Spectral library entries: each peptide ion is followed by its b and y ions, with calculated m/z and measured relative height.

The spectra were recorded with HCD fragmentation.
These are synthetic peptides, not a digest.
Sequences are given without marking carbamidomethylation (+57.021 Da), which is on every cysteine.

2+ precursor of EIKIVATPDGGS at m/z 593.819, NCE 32
106.05 / 13 y1,
163.07 / 9 y2,
220.09 / 2 y3,
243.13 / 3 b2,
335.12 / 6 y4,
371.23 / 7 b3,
432.17 / 100 y5,
484.31 / 15 b4,
533.22 / 23 y6,
583.38 / 11 b5,
604.26 / 2 y7,
654.42 / 9 b6,
755.47 / 13 b7,
944.50 / 7 y10,
967.55 / 2 b9

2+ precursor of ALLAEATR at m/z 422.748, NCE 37
175.12 / 28 y1,
185.13 / 60 b2,
276.17 / 6 y2,
298.21 / 6 b3,
347.20 / 34 y3,
476.25 / 42 y4,
547.28 / 100 y5,
660.37 / 80 y6,
773.45 / 2 y7

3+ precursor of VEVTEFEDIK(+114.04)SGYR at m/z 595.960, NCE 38
175.12 / 20 y1,
229.12 / 100 b2,
328.19 / 5 b3,
338.18 / 6 y2,
362.69 / 5 y5^2,
395.20 / 27 y3,
419.23 / 4 y6^2,
482.24 / 91 y4,
558.28 / 7 b5,
614.80 / 4 y9^2,
724.37 / 87 y5,
837.46 / 55 y6,
952.48 / 71 y7,
1081.53 / 66 y8,
1228.60 / 56 y9,
1357.64 / 18 y10,
1458.69 / 11 y11

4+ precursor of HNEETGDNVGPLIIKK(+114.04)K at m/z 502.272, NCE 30
147.11 / 6 y1,
252.11 / 11 b2,
255.60 / 2 b4^2,
306.12 / 2 b5^2,
318.56 / 2 y7^3,
381.15 / 14 b3,
389.25 / 8 y2,
428.80 / 2 y6^2,
477.33 / 25 y7^2,
498.70 / 2 b9^2,
505.84 / 100 y8^2,
510.19 / 26 b4,
517.35 / 13 y3,
555.37 / 22 y9^2,
611.24 / 8 b5,
612.40 / 16 y10^2,
630.43 / 23 y4,
668.26 / 7 b6,
669.91 / 4 y11^2,
698.42 / 6 y12^2,
743.51 / 13 y5,
748.94 / 2 y13^2,
783.29 / 18 b7,
856.60 / 7 y6,
897.33 / 18 b8,
953.65 / 5 y7,
1010.67 / 5 y8